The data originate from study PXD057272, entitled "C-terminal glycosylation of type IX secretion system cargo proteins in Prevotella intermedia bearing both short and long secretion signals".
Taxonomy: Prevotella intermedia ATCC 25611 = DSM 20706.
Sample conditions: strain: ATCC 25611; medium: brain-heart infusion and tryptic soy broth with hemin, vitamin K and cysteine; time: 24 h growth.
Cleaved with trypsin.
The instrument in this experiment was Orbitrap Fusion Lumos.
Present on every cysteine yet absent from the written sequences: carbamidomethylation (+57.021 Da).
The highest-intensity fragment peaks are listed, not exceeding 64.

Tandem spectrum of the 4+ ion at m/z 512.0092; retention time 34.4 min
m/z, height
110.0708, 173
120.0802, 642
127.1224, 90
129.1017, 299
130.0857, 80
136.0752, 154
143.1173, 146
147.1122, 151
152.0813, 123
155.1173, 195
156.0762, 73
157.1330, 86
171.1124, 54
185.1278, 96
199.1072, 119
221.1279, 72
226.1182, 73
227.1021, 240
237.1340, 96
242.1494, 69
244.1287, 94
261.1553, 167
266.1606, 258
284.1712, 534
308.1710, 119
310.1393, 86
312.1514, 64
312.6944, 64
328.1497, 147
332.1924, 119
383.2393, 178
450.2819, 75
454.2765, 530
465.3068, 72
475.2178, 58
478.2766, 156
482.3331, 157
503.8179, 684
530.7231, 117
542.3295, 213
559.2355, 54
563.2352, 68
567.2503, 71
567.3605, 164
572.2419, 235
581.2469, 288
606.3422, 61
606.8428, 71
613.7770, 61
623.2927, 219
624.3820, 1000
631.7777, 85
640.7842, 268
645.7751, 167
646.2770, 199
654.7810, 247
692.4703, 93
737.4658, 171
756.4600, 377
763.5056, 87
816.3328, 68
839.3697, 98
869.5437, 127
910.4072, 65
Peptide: (+42.01)-HM(+15.99)SEKYPETFIGIAVHK [80%]; (+42.01)-H(+15.99)MSEKYPETFIGIAVHK [5%]
Measured neutral mass: 2044.008 Da
Fragment annotation, assuming the first:
m/z 110.0708: imm H
m/z 120.0802: imm F
m/z 129.1017: y1-H2O
m/z 130.0857: y1-NH3
m/z 136.0752: imm Y
m/z 143.1173: internal IG-CO
m/z 147.1122: y1
m/z 152.0813: a1
m/z 157.1330: internal IA-CO
m/z 171.1124: internal IG
m/z 185.1278: internal IA
m/z 199.1072: internal PE-CO
m/z 227.1021: internal PE
m/z 237.1340: internal VH
m/z 242.1494: internal GIA
m/z 266.1606: y2-H2O
m/z 284.1712: y2
m/z 308.1710: internal AVH
m/z 310.1393: internal PET-H2O
m/z 312.6944: y6²⁺
m/z 328.1497: internal PET
m/z 383.2393: y3
m/z 454.2765: y4
m/z 475.2178: internal PETF
m/z 530.7231: b8²⁺
m/z 567.3605: y5
m/z 572.2419: b9-H2O²⁺
m/z 581.2469: b9²⁺
m/z 606.3422: y11²⁺
m/z 606.8428: y11²⁺ 13C
m/z 624.3820: y6
m/z 645.7751: b10-H2O²⁺
m/z 646.2770: b10-H2O²⁺ 13C
m/z 654.7810: b10²⁺
m/z 737.4658: y7
m/z 816.3328: b6-H2O